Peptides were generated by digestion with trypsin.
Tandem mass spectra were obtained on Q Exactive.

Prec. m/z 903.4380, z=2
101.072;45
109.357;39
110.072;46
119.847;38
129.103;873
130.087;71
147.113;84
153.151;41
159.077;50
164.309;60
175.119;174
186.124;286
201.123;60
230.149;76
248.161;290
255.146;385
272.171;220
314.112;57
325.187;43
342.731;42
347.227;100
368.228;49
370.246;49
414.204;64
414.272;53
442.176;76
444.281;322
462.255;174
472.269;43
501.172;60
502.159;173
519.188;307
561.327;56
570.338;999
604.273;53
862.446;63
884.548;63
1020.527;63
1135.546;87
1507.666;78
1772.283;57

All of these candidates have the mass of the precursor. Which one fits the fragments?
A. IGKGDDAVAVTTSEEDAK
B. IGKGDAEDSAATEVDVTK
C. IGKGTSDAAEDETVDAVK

Selected: B, IGKGDAEDSAATEVDVTK.

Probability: 0.99
Annotation: y_1 147.113, y_2 248.161, y_3 347.227, y_4 462.255, y_5 561.327, y_8 862.446, y_10 1020.527, y_11 1135.546, y_15 1507.666, y_1-H2O 129.103, y_1-NH3 130.087, y_2-H2O 230.149